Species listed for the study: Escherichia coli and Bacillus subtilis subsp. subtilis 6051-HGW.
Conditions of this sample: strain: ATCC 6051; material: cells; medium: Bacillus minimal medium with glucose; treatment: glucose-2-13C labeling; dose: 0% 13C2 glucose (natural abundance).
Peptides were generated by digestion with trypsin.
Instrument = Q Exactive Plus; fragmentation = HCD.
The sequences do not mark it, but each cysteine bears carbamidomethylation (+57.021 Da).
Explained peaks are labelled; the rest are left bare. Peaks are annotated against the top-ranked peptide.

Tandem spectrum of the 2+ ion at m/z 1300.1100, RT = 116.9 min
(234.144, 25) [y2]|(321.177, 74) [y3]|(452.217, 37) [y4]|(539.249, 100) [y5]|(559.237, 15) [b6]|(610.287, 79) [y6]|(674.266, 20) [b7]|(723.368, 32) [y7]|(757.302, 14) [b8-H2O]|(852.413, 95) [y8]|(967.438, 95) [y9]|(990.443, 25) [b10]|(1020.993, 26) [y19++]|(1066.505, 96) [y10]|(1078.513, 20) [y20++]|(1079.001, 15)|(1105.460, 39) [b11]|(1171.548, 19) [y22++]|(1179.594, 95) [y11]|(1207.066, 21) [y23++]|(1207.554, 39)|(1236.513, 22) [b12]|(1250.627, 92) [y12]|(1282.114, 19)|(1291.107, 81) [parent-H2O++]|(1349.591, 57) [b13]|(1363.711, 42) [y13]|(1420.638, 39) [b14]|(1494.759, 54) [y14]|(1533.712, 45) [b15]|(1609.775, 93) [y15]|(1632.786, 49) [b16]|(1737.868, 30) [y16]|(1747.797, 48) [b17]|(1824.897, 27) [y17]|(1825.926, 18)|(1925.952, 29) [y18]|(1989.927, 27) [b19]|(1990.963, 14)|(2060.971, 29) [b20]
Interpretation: VSAGEDDTSKDMLALVDELASMSSK
Estimated confidence: 99%
Calculated monoisotopic mass: 2598.2041 Da
Mass error: +0.5 ppm
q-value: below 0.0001
From protein: NADH dehydrogenase (ahpF, P42974)
Position in protein: 26-50
Stretches of unproven order: V1-S2, G4-E5, S24-K25